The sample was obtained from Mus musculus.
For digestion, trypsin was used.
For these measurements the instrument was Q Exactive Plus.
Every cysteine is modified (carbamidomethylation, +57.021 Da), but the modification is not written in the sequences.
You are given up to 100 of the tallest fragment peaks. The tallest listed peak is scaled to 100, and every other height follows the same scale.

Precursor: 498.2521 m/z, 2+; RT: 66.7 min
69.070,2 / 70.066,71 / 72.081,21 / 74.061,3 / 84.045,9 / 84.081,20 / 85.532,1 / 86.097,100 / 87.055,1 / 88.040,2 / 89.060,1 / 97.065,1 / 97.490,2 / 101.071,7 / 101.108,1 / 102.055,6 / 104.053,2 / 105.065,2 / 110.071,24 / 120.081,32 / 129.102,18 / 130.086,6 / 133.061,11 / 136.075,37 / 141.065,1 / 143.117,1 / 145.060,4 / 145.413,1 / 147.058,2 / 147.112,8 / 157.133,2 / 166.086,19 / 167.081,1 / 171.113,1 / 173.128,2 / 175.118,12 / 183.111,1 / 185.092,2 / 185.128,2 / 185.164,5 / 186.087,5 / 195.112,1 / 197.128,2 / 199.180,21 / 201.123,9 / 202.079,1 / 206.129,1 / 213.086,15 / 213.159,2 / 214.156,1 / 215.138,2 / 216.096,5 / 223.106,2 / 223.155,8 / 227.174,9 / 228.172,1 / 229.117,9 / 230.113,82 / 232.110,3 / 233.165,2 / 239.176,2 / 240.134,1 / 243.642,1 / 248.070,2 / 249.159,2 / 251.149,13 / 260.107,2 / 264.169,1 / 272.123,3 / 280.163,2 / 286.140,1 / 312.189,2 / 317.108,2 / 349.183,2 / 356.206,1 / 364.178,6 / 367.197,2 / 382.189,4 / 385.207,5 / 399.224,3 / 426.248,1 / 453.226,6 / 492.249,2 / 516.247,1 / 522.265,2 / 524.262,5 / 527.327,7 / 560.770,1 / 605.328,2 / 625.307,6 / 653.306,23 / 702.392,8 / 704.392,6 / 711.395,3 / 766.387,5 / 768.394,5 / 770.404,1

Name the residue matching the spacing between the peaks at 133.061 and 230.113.
The difference is 97.052, which corresponds to proline (P), residue mass 97.053.

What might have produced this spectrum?
HLMAAEIPN (99%)

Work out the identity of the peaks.
133.061 y(1) +N, 230.113 y(2) +P, 251.149 b(2) +HL, 382.189 b(3) +M, 453.226 b(4) +A, 524.262 b(5) +A, 653.306 b(6) +E, 766.387 b(7) +I, 213.086 y(2)-NH3, 364.178 b(3)-H2O, 223.155 a(2), 625.307 a(6), 272.123 internal AAE, 385.207 internal AAEI, 70.066 Imm-P, 84.045 Imm-E-H2O, 86.097 Imm-L/I, 87.055 Imm-N, 102.055 Imm-E, 104.053 Imm-M, 110.071 Imm-H

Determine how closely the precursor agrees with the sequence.
-1.0 ppm, based on a calculated m/z of 498.2526.

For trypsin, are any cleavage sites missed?
It has none.

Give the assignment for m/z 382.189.
It is b(3) at m/z 382.189: the first 3 residues (HLM), charge 1+.